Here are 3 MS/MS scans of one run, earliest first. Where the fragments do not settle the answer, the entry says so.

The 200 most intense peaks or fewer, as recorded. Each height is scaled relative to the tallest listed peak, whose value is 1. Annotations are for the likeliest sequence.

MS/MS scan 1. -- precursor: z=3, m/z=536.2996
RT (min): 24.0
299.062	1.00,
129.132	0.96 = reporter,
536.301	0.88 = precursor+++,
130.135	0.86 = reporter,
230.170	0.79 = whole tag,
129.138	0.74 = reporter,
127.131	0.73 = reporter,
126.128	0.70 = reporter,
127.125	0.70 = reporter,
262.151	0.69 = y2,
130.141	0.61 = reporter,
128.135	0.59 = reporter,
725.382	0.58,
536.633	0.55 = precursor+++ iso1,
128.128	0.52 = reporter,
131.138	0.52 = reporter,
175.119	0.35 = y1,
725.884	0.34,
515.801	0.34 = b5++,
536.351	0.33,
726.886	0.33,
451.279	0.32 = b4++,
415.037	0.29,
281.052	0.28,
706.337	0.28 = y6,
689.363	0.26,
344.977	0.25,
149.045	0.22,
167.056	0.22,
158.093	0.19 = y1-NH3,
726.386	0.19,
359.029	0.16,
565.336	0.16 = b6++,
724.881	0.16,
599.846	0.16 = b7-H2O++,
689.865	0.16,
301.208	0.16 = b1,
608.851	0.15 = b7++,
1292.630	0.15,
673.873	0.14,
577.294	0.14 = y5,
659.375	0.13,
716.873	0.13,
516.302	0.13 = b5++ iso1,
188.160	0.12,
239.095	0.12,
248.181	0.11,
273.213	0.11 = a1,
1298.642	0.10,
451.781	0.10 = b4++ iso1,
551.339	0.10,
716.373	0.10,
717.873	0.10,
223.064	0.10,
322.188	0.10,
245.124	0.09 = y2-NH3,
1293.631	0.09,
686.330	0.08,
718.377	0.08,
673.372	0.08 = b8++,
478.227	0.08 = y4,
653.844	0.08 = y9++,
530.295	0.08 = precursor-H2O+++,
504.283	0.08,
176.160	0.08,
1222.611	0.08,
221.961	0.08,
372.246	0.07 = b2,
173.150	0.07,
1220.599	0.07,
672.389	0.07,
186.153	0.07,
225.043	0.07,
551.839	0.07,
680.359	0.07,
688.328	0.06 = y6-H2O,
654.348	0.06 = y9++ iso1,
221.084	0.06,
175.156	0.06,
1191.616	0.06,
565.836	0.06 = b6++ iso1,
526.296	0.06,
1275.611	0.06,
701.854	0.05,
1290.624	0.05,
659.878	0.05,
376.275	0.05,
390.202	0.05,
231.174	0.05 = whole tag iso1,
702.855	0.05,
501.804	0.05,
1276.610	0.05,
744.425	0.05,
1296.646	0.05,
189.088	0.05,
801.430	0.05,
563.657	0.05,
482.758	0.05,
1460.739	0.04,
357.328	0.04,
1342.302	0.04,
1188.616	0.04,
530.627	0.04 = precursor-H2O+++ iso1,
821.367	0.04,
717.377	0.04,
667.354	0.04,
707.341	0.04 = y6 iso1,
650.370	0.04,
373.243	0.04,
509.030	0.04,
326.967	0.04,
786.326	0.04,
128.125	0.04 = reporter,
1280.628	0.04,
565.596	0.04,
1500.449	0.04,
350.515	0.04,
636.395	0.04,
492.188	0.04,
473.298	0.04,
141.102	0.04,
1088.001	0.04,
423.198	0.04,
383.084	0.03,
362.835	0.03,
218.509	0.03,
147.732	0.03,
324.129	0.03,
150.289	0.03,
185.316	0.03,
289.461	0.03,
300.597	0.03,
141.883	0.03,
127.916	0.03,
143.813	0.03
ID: [TMT6plex]-AAK[TMT6plex]D[Carbamidomethyl]EVSESR
Reliability: 70%
Competing matches: something else [30%]

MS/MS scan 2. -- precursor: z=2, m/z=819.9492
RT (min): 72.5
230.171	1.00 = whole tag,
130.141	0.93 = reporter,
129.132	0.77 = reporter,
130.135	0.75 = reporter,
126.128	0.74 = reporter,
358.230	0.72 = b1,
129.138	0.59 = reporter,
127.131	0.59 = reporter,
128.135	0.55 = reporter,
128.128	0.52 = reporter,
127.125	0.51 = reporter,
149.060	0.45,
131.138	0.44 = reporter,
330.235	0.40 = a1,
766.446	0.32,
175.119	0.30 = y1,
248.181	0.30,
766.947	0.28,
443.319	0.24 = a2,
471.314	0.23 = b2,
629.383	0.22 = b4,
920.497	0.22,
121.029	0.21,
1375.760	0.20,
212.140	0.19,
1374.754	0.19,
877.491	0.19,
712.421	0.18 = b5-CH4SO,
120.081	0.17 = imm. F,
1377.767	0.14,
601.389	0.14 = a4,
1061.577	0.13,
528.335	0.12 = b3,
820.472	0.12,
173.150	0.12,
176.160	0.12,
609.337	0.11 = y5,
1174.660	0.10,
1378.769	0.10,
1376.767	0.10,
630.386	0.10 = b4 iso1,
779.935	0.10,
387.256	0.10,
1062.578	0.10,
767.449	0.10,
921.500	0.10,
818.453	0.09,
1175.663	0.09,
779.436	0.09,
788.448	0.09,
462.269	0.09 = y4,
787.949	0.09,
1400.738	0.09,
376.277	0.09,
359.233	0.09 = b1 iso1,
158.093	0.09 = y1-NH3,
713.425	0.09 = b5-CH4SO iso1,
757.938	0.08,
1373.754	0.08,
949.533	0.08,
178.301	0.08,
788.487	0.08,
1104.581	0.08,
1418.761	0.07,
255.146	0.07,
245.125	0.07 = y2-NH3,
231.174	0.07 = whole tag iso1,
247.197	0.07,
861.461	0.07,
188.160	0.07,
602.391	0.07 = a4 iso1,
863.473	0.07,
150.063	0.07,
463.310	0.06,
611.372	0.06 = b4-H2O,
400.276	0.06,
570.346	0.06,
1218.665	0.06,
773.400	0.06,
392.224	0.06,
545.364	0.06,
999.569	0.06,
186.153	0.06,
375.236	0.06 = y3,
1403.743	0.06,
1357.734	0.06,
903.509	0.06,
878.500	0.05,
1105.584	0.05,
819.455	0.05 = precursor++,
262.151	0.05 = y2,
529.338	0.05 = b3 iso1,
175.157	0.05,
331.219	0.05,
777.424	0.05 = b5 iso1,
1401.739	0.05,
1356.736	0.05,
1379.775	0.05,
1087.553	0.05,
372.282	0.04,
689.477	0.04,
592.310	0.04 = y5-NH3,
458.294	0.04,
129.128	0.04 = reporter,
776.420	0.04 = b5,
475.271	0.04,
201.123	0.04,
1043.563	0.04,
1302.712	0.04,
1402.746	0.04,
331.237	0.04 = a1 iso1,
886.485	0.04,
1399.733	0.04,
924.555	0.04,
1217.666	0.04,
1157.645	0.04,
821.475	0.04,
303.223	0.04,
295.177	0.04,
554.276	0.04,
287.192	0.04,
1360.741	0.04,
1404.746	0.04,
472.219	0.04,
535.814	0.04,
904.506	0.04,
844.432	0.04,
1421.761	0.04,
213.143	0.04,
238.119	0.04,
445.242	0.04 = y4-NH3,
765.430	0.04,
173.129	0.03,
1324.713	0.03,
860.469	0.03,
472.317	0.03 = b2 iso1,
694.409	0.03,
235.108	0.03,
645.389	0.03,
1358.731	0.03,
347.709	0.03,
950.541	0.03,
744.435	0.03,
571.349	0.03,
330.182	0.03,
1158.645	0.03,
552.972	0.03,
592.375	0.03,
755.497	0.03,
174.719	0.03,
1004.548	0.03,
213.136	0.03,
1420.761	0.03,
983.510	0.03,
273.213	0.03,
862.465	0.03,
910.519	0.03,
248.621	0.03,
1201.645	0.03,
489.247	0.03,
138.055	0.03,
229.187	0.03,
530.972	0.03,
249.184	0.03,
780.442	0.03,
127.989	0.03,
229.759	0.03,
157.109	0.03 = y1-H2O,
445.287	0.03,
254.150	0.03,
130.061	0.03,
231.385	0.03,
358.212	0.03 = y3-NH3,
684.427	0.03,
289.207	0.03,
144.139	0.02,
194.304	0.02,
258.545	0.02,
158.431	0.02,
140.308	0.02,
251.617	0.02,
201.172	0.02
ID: [TMT6plex]-QLGTM[Oxidation]PRFSLSR picked at isotope +1
Reliability: 65%
Competing matches: [TMT6plex]-QLGTMP[Oxidation]RFSLSR picked at isotope +1 [20%]
The site of the modification is ambiguous.
Protein match: Glial fibrillary acidic protein (Gfap, P03995)

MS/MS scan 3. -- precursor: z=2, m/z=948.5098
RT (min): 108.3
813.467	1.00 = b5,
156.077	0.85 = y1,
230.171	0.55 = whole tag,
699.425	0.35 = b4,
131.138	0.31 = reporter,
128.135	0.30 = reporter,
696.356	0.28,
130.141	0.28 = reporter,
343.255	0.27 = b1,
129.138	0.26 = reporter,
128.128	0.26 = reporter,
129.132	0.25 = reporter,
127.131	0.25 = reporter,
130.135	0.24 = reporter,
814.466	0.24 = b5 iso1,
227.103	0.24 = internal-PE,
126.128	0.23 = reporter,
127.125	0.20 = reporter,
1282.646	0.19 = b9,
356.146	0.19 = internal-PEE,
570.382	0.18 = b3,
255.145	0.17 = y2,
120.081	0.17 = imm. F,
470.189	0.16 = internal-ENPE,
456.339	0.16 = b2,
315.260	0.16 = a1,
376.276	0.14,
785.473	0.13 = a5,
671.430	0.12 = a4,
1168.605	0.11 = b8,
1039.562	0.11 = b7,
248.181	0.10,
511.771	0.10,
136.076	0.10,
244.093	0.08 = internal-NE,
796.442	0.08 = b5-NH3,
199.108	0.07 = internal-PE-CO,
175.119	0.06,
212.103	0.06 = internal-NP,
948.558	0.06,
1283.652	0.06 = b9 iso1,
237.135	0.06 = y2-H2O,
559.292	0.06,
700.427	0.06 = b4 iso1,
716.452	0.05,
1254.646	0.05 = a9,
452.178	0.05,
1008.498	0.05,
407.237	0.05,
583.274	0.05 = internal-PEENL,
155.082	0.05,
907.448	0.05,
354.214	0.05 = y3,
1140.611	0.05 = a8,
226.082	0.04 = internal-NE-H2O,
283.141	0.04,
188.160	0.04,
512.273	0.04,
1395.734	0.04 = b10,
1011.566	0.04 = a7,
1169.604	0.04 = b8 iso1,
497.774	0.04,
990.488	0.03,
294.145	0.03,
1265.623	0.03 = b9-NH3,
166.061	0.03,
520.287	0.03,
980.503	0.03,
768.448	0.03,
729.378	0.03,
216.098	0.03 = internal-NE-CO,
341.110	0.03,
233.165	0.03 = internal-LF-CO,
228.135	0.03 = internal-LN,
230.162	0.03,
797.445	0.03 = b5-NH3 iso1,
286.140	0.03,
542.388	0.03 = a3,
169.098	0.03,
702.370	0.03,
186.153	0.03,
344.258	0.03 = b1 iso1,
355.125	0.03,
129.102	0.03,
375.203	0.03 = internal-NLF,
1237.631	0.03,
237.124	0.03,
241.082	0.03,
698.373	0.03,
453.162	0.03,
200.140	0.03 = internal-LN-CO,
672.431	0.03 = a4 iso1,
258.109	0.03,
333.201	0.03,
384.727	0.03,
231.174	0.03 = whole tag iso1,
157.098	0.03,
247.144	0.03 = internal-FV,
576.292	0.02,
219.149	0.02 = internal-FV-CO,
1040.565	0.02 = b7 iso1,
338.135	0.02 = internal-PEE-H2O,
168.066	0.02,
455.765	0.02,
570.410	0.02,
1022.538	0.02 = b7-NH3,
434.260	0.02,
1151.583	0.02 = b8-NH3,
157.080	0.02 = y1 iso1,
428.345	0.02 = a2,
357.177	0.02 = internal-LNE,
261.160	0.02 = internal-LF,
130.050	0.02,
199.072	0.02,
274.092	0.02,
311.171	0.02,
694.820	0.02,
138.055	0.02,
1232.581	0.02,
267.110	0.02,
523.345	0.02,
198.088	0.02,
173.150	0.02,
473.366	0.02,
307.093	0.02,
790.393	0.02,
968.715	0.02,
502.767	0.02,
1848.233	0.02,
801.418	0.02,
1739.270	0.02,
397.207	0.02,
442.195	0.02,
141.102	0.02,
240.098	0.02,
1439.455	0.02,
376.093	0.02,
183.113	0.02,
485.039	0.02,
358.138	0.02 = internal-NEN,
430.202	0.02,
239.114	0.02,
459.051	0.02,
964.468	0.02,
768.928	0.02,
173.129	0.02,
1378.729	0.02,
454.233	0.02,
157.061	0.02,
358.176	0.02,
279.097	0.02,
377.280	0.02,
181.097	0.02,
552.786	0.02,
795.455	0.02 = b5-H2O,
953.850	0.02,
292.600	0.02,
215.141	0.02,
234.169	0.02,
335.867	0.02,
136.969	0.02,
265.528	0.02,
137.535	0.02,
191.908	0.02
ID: [TMT6plex]-ILNENPEENLFVVH
Reliability: 99%
Competing matches: -
Mods: a TMT 6/10/11-plex tag on the N-terminus
Formula: C83[13C]4H135N20[15N]O26
Share of listed intensity explained: 75%
Protein match: Ermin (Ermn, Q5EBJ4)

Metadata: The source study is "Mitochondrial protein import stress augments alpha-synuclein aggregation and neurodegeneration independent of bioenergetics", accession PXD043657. The sample was obtained from Mus musculus. The sample was digested using trypsin. These spectra were measured on Orbitrap Fusion Lumos.